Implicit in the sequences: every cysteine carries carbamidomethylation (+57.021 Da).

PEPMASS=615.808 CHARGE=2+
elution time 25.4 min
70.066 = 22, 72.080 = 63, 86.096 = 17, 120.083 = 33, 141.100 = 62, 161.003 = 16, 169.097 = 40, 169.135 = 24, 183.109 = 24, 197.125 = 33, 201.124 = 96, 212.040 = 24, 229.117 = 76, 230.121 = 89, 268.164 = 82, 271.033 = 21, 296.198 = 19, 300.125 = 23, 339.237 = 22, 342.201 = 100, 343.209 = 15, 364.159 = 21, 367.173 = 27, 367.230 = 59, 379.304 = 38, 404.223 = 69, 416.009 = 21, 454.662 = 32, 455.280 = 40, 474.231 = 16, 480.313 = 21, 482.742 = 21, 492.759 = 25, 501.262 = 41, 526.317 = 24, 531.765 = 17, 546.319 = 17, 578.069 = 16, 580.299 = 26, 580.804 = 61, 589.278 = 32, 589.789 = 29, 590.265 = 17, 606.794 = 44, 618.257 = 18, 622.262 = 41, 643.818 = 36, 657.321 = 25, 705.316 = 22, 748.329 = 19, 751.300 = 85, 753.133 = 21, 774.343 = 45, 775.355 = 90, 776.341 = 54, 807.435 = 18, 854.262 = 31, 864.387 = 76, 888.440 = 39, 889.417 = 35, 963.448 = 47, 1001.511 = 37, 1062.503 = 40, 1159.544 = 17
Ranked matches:
1. APVVLESGNGCK: fairly high, 90%
Modified residues: only the fixed ones
Elemental formula: C51H87N15O18S
Calculated monoisotopic mass: 1229.6074 Da
Explained intensity: 36%
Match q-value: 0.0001
Protein match: acetylornithine transaminase (L484_016256, W9R2Z0)
Residues: 81-92
Fragment matches:
70.066  Imm-P
72.080  Imm-V
86.096  Imm-L/I
141.100  a2
169.097  b2
268.164  b3
296.198  PVV internal
339.237  a4
342.201  VLE internal
364.159  y3
367.230  b4
480.313  b5
531.765  y10²⁺
580.299  y11²⁺
606.794  p-H2O²⁺
622.262  y6
751.300  y7
864.387  y8
963.448  y9

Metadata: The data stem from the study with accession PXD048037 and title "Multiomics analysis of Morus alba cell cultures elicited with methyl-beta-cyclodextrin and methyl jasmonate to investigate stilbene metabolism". Origin (species): Morus alba. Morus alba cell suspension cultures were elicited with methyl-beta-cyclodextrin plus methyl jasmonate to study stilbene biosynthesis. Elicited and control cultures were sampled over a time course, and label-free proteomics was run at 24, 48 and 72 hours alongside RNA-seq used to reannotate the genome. Sample conditions: material: suspension culture cells; extract: total protein, phenol extraction, tryptic digest. Protease used: trypsin. The mass spectrometer used was 6550 iFunnel Q-TOF LC/MS, with CID as the fragmentation method.